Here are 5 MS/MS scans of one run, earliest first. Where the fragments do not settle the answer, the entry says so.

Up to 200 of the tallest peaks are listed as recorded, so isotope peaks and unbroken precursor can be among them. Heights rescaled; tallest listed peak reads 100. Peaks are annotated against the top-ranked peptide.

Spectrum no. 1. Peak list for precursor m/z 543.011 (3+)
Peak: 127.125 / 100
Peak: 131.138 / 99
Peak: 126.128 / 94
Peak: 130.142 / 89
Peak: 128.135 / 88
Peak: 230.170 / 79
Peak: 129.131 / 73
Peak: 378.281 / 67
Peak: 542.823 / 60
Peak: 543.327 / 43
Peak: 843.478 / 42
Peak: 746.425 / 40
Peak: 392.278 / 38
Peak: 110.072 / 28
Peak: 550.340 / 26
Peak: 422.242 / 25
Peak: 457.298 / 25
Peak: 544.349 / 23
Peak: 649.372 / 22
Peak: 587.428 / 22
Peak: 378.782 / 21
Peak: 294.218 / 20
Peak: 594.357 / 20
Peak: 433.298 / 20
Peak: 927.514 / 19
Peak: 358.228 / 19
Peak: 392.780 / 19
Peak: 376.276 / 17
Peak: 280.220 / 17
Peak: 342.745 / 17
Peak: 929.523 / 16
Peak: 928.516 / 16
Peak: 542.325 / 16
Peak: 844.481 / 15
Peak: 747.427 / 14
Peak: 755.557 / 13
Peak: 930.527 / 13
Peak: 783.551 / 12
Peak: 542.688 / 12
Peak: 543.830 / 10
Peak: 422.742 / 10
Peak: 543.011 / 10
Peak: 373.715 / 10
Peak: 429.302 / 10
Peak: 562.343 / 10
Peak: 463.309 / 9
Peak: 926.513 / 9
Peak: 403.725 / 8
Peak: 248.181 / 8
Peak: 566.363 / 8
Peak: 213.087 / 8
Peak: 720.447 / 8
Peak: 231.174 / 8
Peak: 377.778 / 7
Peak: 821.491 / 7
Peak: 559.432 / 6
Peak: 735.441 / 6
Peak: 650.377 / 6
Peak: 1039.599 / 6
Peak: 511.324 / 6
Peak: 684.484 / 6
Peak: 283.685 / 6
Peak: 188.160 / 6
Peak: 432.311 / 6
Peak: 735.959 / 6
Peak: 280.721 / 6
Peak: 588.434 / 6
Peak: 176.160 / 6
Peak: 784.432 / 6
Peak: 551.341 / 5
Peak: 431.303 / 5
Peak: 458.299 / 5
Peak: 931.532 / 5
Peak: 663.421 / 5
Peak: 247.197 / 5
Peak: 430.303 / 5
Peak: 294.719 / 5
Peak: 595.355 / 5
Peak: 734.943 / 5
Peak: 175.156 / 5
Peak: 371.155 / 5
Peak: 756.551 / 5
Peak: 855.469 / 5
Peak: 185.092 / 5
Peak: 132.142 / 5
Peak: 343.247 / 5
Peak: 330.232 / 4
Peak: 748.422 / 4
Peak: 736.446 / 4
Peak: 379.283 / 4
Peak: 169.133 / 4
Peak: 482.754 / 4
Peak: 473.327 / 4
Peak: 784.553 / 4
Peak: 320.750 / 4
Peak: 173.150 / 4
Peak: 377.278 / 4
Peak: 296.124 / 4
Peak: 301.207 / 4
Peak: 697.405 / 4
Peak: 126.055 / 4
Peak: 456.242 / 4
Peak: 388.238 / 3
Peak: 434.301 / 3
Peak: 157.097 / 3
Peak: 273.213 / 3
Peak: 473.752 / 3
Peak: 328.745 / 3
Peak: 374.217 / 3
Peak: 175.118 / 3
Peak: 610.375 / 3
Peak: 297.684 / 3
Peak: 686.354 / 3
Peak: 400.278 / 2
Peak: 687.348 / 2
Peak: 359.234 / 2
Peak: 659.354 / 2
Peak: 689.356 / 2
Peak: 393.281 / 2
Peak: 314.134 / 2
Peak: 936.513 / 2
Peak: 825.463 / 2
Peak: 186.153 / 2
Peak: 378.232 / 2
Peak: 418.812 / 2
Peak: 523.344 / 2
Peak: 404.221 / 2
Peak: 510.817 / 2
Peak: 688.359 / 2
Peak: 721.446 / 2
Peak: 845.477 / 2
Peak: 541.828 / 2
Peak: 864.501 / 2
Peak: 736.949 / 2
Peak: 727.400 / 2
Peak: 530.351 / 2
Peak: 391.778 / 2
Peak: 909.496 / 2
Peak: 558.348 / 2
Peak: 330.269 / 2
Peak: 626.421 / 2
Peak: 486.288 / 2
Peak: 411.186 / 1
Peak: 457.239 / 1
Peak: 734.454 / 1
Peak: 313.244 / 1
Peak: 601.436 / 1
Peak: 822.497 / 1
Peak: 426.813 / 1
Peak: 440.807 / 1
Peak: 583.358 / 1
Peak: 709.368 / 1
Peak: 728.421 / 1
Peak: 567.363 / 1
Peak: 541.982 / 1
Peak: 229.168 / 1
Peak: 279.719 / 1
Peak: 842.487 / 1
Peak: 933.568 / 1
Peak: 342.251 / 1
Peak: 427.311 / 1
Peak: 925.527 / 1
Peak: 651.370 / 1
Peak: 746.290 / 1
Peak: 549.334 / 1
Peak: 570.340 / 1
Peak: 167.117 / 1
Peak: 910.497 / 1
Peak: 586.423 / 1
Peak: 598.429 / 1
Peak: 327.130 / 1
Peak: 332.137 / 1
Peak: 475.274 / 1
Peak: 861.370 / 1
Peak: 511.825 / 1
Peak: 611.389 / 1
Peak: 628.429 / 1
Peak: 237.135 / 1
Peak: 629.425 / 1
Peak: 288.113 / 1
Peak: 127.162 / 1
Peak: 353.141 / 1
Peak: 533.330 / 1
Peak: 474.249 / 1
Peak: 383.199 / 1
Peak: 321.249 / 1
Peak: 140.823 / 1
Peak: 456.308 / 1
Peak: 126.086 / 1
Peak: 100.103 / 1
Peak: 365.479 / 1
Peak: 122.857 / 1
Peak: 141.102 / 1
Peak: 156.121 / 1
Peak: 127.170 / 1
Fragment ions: no ion series assigned
Call: unassigned
Measured neutral mass: 1626.011 Da

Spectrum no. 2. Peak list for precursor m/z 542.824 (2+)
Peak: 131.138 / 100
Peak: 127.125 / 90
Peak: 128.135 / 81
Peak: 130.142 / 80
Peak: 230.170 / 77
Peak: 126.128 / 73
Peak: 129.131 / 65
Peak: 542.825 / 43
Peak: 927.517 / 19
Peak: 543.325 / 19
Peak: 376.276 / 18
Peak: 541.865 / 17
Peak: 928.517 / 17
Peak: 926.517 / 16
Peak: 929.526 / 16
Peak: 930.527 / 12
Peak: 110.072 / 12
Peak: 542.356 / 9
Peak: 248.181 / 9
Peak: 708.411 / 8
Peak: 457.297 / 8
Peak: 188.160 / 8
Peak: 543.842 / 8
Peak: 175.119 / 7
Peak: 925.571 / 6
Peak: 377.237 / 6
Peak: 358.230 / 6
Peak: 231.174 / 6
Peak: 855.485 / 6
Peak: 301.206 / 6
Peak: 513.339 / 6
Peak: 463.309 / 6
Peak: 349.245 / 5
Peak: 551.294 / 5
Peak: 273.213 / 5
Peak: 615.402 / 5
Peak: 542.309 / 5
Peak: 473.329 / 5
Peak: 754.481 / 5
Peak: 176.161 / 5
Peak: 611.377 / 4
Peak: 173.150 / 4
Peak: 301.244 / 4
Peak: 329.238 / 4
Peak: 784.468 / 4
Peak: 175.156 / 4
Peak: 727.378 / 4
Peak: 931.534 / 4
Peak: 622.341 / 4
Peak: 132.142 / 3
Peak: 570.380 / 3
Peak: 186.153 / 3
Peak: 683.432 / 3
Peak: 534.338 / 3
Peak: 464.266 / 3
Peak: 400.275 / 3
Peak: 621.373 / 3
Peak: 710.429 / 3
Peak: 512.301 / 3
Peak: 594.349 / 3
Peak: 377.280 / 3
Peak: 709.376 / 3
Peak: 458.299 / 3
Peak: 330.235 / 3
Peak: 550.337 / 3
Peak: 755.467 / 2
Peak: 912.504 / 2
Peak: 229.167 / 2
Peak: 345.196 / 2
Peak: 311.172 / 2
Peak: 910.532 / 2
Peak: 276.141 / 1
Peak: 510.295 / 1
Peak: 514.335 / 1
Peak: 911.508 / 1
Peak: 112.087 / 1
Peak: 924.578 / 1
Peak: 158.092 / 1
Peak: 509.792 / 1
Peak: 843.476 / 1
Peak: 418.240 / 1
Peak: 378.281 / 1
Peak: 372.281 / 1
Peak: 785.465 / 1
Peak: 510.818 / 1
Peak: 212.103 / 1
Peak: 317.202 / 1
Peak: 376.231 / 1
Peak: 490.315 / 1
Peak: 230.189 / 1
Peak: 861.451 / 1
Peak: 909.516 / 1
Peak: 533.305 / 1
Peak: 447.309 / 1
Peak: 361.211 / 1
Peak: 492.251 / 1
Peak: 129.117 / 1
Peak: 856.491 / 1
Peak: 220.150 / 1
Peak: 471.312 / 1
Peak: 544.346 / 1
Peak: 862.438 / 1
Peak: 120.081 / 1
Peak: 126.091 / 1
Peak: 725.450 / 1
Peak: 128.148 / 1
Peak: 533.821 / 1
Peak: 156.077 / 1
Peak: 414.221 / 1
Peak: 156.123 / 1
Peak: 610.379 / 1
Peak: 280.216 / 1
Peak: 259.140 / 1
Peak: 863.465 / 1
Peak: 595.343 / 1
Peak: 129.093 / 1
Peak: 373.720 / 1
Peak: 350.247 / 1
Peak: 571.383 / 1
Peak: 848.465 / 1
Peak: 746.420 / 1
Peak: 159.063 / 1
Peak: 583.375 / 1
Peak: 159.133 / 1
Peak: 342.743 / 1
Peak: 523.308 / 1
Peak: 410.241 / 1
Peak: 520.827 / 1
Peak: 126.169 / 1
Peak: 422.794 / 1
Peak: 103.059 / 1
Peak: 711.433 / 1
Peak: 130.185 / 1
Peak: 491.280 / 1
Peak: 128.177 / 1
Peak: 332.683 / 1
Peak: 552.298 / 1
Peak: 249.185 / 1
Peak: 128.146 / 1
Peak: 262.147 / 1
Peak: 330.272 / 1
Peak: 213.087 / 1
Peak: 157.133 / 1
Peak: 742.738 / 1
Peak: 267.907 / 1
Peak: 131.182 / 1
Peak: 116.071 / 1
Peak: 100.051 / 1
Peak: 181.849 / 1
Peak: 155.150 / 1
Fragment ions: y(1) +R = 175.12 | y(4) +VFL = 534.34 | y(5) +S = 621.37 | y(6) +S = 708.41 | b(1) +[TMT6plex]-F = 377.24 | b(2) +S = 464.27 | b(3) +S = 551.29 | b(6) +VFL = 910.53 | y(1)-NH3 = 158.09 | y(3)-NH3 = 418.24 | a(1) = 349.25 | a(3) = 523.31 | prec-H2O^2 = 533.82 | imm R-NH3 = 112.09 | imm F = 120.08 | cleaved tag = 230.17 | tag reporter = 126.13 | tag reporter = 127.13 | tag reporter = 128.14 | tag reporter = 129.13 | tag reporter = 130.14 | tag reporter = 131.14 | tag reporter isotope = 132.14 | cleaved tag isotope = 231.17 | a(1) isotope = 350.25 | b(3) isotope = 552.30
Call: [TMT6plex]-FSSVFLR 0.30
Measured neutral mass: 1083.633 Da

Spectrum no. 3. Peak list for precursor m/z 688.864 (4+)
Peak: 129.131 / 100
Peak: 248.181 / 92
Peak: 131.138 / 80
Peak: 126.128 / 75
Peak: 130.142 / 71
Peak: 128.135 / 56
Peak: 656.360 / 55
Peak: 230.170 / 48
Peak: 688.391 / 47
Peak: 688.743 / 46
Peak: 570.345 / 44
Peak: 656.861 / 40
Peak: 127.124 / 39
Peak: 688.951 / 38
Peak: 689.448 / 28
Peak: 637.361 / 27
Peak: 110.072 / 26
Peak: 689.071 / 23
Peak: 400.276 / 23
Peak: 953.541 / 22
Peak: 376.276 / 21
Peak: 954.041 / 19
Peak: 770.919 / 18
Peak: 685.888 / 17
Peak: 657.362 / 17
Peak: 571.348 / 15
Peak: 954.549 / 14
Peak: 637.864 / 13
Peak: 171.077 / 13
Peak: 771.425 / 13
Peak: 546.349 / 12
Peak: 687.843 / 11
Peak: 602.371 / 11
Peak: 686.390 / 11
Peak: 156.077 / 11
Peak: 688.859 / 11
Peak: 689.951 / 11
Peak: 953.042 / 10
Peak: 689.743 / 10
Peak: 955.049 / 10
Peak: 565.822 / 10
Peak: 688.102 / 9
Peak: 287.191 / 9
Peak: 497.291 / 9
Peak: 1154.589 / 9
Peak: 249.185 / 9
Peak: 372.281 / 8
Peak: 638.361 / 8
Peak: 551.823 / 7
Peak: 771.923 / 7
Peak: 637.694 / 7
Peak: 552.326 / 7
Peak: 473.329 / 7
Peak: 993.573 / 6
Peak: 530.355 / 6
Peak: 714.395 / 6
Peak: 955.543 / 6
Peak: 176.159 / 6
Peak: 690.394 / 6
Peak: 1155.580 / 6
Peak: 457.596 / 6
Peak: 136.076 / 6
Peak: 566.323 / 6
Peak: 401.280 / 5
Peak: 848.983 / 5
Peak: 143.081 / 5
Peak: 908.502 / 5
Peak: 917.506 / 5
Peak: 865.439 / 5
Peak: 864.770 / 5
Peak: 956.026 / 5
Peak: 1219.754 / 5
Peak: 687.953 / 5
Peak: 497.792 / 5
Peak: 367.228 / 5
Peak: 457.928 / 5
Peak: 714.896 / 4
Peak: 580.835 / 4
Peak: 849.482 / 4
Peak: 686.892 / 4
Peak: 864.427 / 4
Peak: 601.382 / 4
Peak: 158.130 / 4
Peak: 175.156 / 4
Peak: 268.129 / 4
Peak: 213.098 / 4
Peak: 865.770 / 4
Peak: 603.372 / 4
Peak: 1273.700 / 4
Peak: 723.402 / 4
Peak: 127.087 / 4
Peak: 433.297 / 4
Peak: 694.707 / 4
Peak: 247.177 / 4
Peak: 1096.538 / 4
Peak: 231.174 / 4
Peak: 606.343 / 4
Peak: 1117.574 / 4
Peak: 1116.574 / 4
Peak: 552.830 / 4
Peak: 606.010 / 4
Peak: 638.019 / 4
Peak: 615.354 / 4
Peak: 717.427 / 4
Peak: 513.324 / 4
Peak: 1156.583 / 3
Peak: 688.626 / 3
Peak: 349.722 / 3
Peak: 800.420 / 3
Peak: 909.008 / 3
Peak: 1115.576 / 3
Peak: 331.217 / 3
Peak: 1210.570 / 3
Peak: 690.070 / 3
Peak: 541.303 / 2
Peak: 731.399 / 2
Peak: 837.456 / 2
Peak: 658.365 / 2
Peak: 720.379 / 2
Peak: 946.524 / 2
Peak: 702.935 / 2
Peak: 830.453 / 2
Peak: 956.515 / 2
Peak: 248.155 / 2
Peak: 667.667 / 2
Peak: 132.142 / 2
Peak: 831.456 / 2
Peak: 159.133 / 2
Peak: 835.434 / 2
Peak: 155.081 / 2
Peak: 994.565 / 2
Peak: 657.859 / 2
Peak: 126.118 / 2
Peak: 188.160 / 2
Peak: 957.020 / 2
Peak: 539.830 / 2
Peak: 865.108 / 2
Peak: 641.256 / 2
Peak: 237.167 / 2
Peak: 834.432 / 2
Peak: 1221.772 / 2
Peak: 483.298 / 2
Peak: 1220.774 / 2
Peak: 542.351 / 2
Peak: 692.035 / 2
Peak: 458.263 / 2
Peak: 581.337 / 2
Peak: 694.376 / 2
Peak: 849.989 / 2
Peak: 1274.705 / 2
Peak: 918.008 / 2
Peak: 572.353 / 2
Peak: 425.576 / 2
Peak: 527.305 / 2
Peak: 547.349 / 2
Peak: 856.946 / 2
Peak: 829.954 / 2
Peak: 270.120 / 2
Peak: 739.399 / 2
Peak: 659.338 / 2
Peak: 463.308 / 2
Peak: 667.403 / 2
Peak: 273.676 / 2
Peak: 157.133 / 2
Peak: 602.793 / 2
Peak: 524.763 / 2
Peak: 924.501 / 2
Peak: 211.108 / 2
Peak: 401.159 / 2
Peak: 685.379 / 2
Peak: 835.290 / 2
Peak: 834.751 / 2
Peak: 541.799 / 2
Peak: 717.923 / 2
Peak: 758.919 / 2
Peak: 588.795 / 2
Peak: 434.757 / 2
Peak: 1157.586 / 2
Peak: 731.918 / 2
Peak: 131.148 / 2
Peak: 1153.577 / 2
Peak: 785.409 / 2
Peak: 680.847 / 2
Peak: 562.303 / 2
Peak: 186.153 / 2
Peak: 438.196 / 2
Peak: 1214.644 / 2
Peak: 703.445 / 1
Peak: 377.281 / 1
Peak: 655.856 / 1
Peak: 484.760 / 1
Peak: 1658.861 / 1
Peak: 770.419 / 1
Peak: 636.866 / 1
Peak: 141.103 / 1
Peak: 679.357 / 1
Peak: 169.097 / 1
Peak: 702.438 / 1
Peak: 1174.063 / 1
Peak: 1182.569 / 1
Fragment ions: no ion series assigned
Call: unidentified
Measured neutral mass: 2751.427 Da

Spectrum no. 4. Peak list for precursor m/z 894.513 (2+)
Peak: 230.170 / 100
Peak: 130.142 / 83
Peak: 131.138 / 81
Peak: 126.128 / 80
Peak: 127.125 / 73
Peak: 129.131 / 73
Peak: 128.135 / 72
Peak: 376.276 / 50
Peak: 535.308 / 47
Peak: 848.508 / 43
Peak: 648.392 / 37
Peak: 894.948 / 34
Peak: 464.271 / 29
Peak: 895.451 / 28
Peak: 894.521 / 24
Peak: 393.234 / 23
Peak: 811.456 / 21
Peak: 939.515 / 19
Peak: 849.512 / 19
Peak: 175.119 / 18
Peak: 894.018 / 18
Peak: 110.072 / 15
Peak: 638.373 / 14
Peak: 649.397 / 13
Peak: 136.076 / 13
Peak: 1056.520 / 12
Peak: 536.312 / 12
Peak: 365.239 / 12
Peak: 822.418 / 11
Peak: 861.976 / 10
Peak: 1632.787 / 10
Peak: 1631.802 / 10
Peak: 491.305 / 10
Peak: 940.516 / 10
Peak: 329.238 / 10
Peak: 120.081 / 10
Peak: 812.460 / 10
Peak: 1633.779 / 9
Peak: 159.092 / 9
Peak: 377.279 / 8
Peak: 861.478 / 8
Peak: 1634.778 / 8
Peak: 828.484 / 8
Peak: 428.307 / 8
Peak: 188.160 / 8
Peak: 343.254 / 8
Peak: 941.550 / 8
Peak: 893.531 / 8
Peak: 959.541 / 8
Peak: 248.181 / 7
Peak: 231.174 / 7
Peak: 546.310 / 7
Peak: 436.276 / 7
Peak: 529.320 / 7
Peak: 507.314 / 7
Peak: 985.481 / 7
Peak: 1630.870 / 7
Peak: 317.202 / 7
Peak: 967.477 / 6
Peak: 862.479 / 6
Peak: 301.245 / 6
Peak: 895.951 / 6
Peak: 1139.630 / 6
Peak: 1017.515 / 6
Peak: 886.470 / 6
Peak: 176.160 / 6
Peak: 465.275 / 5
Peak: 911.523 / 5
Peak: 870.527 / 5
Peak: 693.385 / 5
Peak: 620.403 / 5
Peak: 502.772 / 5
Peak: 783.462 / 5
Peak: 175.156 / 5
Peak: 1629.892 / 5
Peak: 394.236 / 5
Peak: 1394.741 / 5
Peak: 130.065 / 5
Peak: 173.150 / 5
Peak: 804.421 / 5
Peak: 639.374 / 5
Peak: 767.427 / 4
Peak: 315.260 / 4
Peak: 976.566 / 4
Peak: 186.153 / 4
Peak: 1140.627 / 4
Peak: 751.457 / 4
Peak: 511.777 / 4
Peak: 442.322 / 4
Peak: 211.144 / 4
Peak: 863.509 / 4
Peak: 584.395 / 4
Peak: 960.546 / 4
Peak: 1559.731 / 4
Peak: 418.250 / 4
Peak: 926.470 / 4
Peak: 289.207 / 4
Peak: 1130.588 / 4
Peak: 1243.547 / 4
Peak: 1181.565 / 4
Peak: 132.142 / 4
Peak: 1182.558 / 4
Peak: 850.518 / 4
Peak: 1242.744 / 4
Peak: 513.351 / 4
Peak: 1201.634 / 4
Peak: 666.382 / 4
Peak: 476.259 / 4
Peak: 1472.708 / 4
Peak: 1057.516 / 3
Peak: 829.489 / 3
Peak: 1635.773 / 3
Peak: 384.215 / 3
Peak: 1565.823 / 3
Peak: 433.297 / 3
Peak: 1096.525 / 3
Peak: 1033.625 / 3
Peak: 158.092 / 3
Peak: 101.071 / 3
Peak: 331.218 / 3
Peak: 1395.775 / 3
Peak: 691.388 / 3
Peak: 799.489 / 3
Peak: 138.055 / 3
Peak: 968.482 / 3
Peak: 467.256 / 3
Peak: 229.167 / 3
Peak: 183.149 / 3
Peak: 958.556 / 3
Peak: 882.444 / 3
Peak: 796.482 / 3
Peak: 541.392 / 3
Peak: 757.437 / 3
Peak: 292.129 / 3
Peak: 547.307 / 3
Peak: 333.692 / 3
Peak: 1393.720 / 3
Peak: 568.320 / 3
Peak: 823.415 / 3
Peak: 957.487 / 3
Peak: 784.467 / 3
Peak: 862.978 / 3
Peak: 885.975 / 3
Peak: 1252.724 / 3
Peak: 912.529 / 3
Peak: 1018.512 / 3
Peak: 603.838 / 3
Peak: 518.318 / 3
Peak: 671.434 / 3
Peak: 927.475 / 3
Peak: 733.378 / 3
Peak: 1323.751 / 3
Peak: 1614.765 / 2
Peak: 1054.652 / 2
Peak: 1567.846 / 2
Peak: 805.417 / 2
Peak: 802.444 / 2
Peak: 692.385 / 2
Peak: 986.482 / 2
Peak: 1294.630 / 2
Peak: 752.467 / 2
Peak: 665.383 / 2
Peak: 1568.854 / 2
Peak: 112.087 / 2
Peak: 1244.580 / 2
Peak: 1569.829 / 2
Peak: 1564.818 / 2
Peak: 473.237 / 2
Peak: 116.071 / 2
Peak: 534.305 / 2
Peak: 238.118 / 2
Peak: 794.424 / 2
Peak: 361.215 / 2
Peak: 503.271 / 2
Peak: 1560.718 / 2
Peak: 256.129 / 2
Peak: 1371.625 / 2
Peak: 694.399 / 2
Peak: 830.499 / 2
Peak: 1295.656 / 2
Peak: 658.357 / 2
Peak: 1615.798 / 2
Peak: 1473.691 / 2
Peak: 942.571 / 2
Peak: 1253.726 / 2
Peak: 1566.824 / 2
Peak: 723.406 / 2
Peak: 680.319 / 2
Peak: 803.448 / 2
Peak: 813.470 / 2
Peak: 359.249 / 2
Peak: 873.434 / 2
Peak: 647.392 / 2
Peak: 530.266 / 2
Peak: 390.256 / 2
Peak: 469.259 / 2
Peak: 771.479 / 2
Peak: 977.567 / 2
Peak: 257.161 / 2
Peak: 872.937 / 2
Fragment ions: no ion series assigned
Call: not identified
Measured neutral mass: 1787.011 Da
Part of the spectrum fits: [TMT6plex]-STQFEYAWC[Carbamidomethyl]LVR (2+), giving y(1) = 175.12 | b(2) = 418.25 | b(3) = 546.31 | y(5) = 733.38 | y(6) = 804.42 | b(5) = 822.42 | y(7) = 967.48 | b(6) = 985.48 | b(7) = 1056.52 | y(8) = 1096.53 | y(11) = 1472.71

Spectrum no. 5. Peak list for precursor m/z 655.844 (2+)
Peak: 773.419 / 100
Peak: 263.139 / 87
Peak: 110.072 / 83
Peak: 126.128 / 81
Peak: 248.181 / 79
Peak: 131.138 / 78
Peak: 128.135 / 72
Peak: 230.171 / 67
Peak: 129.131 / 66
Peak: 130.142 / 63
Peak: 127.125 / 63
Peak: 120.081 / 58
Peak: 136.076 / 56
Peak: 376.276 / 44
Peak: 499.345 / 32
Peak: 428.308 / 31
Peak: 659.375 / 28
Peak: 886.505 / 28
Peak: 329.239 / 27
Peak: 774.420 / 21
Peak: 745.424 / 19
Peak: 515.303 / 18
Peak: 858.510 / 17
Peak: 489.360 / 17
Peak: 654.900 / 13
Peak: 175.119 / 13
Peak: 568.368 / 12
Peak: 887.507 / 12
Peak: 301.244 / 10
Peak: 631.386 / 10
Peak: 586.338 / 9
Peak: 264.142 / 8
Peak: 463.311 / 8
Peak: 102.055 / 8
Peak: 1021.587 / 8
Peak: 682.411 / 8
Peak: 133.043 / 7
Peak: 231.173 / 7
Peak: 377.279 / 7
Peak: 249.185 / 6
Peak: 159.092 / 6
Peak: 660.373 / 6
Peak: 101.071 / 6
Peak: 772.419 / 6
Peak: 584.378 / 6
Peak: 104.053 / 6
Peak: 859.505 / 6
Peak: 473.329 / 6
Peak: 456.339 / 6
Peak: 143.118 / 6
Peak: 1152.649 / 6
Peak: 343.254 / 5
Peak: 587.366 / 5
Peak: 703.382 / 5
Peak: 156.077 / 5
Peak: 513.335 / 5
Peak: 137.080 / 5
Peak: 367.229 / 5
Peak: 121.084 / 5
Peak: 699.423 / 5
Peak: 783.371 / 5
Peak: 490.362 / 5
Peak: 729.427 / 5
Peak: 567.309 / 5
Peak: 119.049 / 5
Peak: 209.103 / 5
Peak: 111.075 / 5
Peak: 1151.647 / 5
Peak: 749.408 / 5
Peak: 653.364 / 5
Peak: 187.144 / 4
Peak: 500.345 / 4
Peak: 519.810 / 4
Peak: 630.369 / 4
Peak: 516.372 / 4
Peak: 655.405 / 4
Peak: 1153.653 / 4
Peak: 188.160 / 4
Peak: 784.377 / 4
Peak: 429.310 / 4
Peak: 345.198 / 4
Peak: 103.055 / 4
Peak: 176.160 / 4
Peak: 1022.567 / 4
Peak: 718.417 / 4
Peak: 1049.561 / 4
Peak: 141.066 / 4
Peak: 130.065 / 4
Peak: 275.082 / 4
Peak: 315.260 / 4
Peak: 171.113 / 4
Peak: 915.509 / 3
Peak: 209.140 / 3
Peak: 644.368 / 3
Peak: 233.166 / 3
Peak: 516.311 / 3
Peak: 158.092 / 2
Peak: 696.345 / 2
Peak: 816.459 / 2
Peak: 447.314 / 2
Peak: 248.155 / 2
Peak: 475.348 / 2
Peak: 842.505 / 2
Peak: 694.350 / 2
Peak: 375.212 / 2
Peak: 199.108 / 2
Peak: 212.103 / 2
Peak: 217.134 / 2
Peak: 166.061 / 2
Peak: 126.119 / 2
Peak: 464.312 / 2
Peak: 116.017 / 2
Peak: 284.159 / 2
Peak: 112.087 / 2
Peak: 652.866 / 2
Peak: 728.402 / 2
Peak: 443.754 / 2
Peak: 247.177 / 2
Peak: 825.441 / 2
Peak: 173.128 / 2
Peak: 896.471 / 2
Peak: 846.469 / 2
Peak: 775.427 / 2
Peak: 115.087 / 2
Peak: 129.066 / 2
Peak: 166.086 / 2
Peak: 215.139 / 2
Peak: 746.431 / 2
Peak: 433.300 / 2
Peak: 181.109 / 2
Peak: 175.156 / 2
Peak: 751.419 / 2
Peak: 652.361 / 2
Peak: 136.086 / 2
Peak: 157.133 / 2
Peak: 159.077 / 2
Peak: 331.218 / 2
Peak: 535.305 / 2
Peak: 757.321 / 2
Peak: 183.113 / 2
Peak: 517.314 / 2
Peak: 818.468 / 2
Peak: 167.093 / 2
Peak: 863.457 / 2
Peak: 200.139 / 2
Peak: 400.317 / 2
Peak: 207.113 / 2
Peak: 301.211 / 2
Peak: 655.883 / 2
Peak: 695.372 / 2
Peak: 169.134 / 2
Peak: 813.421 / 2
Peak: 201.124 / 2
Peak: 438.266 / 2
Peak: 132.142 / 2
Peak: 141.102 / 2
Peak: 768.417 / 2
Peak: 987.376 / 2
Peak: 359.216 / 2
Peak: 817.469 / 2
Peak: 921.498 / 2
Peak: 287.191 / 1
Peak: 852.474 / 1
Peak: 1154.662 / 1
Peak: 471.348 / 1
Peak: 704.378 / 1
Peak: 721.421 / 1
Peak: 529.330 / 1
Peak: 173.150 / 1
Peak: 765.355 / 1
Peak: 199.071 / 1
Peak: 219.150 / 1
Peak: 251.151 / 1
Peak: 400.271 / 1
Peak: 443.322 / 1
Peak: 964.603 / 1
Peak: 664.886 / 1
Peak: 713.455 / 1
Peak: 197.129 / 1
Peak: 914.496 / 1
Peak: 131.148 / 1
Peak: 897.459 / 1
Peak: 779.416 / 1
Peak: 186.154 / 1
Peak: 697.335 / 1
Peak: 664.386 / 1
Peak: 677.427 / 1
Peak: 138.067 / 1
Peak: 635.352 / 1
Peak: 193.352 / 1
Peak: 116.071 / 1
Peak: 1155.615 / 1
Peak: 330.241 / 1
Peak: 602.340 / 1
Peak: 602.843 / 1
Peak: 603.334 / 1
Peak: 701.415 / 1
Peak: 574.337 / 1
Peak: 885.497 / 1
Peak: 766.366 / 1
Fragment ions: no ion series assigned
Call: no confident match
Measured neutral mass: 1309.673 Da

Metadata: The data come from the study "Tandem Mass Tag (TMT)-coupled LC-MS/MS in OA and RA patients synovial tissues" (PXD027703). The origin of the sample is Homo sapiens. Quantitative proteomics comparing synovial tissue from rheumatoid arthritis and osteoarthritis patients undergoing joint replacement. Patient samples were pooled into three groups per disease, TMT-labelled, combined into one multiplex and fractionated by high pH reversed phase; each run is one fraction of the mixed sample. The sample: run type: fraction series; material: synovial tissue; mixed groups: rheumatoid arthritis pools and osteoarthritis pools; extract: high pH reversed-phase peptide fraction. Digestion of the proteins employed trypsin. Fragmentation was carried out by HCD, with Q Exactive as the instrument.